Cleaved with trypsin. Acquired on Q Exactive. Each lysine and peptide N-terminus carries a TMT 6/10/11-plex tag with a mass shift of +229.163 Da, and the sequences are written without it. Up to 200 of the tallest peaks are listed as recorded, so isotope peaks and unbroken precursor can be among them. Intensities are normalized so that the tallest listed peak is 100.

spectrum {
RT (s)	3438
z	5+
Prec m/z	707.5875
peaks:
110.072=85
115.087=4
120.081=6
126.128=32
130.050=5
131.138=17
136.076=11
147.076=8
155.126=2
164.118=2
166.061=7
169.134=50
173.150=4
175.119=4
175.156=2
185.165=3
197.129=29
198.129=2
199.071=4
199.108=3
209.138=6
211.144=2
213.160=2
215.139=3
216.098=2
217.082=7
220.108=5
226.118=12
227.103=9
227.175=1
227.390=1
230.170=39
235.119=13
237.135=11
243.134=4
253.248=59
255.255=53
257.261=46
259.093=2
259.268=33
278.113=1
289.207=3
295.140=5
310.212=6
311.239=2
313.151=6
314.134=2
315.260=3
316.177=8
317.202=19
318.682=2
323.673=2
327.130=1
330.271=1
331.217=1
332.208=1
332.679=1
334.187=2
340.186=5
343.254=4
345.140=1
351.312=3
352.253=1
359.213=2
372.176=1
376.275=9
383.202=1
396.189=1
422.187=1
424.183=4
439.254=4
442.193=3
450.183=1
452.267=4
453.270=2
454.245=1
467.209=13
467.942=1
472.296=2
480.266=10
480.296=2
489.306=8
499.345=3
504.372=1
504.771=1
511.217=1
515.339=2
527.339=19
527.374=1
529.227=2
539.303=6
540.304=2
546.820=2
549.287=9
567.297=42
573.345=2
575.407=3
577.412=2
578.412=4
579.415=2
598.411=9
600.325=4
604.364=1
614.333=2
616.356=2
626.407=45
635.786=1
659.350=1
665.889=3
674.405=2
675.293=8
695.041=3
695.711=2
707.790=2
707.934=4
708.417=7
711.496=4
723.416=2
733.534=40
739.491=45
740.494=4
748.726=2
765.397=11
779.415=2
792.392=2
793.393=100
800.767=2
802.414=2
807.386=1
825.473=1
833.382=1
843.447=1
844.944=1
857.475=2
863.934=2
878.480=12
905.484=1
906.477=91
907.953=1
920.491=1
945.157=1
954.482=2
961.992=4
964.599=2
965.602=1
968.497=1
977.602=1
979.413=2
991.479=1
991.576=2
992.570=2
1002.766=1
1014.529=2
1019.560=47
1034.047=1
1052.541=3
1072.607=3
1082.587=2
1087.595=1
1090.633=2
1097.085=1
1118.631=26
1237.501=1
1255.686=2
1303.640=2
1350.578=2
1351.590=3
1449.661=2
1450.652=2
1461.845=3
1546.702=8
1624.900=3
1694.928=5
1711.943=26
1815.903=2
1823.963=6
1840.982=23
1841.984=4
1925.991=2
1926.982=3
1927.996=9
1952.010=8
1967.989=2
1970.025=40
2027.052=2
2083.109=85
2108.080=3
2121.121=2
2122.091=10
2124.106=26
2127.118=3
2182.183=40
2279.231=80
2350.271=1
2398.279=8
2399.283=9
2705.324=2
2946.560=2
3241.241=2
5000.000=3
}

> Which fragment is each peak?
376.275 -> y1 | 733.534 -> y2 | 977.602 -> y4 | 489.306 -> y4^2 | 546.820 -> y5^2 | 674.405 -> y7^2 | 1461.845 -> y8 | 1624.900 -> y9 | 1711.943 -> y10 | 1840.982 -> y11 | 614.333 -> y11^3 | 1970.025 -> y12 | 2083.109 -> y13 | 695.041 -> y13^3 | 2182.183 -> y14 | 2279.231 -> y15 | 317.202 -> b1 | 480.266 -> b2 | 567.297 -> b3 | 793.393 -> b5 | 906.477 -> b6 | 1019.560 -> b7 | 1118.631 -> b8 | 1255.686 -> b9 | 480.296 -> y4-H2O^2 | 616.356 -> y6-NH3^2 | 665.889 -> y7-NH3^2 | 1823.963 -> y11-NH3 | 1952.010 -> y12-H2O | 1082.587 -> y14-H2O^2 | 2398.279 -> y16-H2O | 549.287 -> b3-H2O | 289.207 -> a1 | 452.267 -> a2 | 539.303 -> a3 | 765.397 -> a5 | 878.480 -> a6 | 1090.633 -> a8 | 169.134 -> int PV-CO | 185.165 -> int IV-CO | 197.129 -> int PV | 199.071 -> int ES-H2O | 199.108 -> int PE-CO | 209.138 -> int VH-CO | 213.160 -> int IV | 215.139 -> int EL-CO | 217.082 -> int ES | 227.103 -> int PE | 227.175 -> int LI | 235.119 -> int HP | 237.135 -> int VH | 243.134 -> int EL | 259.093 -> int EE | 278.113 -> int YN | 310.212 -> int PVL | 314.134 -> int SPE | 334.187 -> int VHP | 340.186 -> int PEL | 372.176 -> int LEE | 439.254 -> int PVLE | 453.270 -> int PELI | 110.072 -> imm H | 136.076 -> imm Y | 230.170 -> intact tag | 126.128 -> reporter | 131.138 -> reporter | 198.129 -> int PV iso1 | 540.304 -> a3 iso1 | 1841.984 -> y11 iso1 | 2399.283 -> y16-H2O iso1

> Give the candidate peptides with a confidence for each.
SYSPELIVHPVLEESYNVRDEDKK (confidence 99%)

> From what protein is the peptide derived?
ATP-dependent (S)-NAD(P)H-hydrate dehydratase (KIW84_014939, A0A9D5H090, Pisum sativum), residues 125 to 148.

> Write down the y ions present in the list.
y1, y2, y4, y5, y7, y8, y9, y10, y11, y12, y13, y14 and y15.